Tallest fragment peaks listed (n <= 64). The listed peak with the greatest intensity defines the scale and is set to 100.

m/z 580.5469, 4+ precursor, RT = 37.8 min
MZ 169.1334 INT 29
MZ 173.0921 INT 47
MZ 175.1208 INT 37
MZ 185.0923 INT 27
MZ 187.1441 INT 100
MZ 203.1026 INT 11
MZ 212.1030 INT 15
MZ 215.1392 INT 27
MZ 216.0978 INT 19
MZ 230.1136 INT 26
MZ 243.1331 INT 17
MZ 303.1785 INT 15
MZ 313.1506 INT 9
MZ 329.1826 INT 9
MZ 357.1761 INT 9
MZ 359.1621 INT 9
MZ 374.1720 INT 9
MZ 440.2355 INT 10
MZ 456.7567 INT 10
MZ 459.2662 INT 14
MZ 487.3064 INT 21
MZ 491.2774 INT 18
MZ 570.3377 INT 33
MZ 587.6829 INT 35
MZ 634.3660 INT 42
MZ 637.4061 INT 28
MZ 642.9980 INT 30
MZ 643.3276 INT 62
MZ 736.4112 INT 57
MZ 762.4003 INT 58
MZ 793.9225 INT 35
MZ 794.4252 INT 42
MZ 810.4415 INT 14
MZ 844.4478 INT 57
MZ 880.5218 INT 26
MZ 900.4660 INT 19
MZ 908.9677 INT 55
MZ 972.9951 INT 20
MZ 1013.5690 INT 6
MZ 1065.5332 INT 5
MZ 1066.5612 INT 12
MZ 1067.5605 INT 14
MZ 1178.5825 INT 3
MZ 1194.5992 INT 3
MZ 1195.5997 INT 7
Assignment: TATTQETDGFQVKRPGDVNVR - very high, 99%
Mods: none | Formula: C97H159N31O35 | Theoretical neutral mass: 2318.1615 Da | Error: -1.3 ppm | Bonds covered: 11 of 20 | From protein: SWI/SNF-related matrix-associated actin-dependent regulator of chromatin subfamily D member 1 (Smarcd1, Q61466) | Location: 261-281 | Observed mass: 2318.158 Da | Order not fixed by the main ion series: T1-A2, G9-F10, V12-K13, R14-D17, V18-V20
Explained peaks:
MZ 169.1334 INT 29 = unknown
MZ 173.0921 INT 47 = b2
MZ 175.1208 INT 37 = y1
MZ 185.0923 INT 27 = internal-TT-H2O
MZ 187.1441 INT 100 = unknown
MZ 203.1026 INT 11 = internal-TT
MZ 212.1030 INT 15 = internal-TQ-H2O
MZ 215.1392 INT 27 = unknown
MZ 216.0978 INT 19 = unknown
MZ 230.1136 INT 26 = internal-TQ
MZ 243.1331 INT 17 = unknown
MZ 303.1785 INT 15 = unknown
MZ 313.1506 INT 9 = unknown
MZ 329.1826 INT 9 = unknown
MZ 357.1761 INT 9 = b4-H2O
MZ 359.1621 INT 9 = unknown
MZ 374.1720 INT 9 = unknown
MZ 440.2355 INT 10 = unknown
MZ 456.7567 INT 10 = y8++
MZ 459.2662 INT 14 = unknown
MZ 487.3064 INT 21 = y4
MZ 491.2774 INT 18 = y13+++
MZ 570.3377 INT 33 = y10++
MZ 587.6829 INT 35 = unknown
MZ 634.3660 INT 42 = y11++
MZ 637.4061 INT 28 = unknown
MZ 642.9980 INT 30 = unknown
MZ 643.3276 INT 62 = unknown
MZ 736.4112 INT 57 = y13++
MZ 762.4003 INT 58 = unknown
MZ 793.9225 INT 35 = y14++
MZ 794.4252 INT 42 = y14++ iso1
MZ 810.4415 INT 14 = unknown
MZ 844.4478 INT 57 = y15++
MZ 880.5218 INT 26 = unknown
MZ 900.4660 INT 19 = y16-NH3++
MZ 908.9677 INT 55 = y16++
MZ 972.9951 INT 20 = y17++
MZ 1013.5690 INT 6 = unknown
MZ 1065.5332 INT 5 = y19-NH3++
MZ 1066.5612 INT 12 = unknown
MZ 1067.5605 INT 14 = unknown
MZ 1178.5825 INT 3 = unknown
MZ 1194.5992 INT 3 = unknown
MZ 1195.5997 INT 7 = unknown

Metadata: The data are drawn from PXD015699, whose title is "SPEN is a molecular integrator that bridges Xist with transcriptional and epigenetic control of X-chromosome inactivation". This sample is of Mus musculus origin. The sample: material: nuclear extract; extract: GFP-trap immunoprecipitate. The digest was prepared with trypsin. Acquisition: HCD on Q Exactive HF-X.